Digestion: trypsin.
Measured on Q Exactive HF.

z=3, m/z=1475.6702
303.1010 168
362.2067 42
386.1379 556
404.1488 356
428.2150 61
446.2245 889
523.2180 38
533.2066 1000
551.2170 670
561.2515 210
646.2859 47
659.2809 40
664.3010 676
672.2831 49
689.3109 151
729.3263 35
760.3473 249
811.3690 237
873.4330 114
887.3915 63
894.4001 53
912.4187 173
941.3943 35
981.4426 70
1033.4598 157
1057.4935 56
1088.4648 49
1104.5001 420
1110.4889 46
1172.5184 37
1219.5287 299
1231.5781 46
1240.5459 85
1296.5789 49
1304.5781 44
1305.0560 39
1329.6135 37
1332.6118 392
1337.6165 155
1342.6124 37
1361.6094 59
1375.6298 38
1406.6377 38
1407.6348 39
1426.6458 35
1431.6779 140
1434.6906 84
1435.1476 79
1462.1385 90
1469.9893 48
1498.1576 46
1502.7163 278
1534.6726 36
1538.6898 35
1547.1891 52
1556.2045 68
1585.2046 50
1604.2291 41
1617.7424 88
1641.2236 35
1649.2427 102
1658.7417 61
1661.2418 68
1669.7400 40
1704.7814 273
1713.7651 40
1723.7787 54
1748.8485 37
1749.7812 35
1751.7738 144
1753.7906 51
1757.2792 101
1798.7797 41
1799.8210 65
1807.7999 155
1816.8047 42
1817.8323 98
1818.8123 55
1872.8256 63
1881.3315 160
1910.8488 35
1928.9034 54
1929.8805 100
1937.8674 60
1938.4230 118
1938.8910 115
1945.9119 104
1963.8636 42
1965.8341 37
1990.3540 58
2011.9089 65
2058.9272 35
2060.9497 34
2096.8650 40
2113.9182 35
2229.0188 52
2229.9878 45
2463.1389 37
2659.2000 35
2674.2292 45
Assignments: 1817.8323 (y17), 1945.9119 (y18), 2060.9497 (y19), 1231.5781 (y22++), 2674.2292 (y24), 1337.6165 (y24++), 1556.2045 (y28++), 1649.2427 (y30++), 1713.7651 (y31++), 1757.2792 (y32++), 1807.7999 (y33++), 1881.3315 (y34++), 1937.8674 (y35++), 303.1010 (b2), 404.1488 (b3), 551.2170 (b4), 664.3010 (b5), 811.3690 (b6), 912.4187 (b7), 1751.7738 (b15), 1963.8636 (b17), 1240.5459 (b21++), 1304.5781 (b22++), 1329.6135 (y12-NH3), 1799.8210 (y17-H2O), 1928.9034 (y18-NH3), 1547.1891 (y28-H2O++), 1704.7814 (y31-H2O++), 1798.7797 (y33-H2O++), 1872.8256 (y34-NH3++), 386.1379 (b3-H2O), 533.2066 (b4-H2O), 646.2859 (b5-H2O), 894.4001 (b7-H2O), 981.4426 (b8-H2O), 1110.4889 (b9-H2O), 1296.5789 (b11-H2O), 523.2180 (a4), 1469.9893 (precursor-NH3+++), 362.2067 (int. TFL), 428.2150 (int. LAQD), 729.3263 (int. PDKLC[Carbamidomethyl]D)
Assignment: [Acetyl]-METFLFTSESVNEGHPDKLC[Carbamidomethyl]DQVSDAVLDAC[Carbamidomethyl]LAQDPESK (confidence 0.85); or another sequence or form (confidence 0.15)
Mods: acetylation on the N-terminus, carbamidomethylation on C20 and carbamidomethylation on C31
Molecular formula: C187H290N48O70S3
Precursor mass error: +2.6 ppm
Explained intensity: 53%
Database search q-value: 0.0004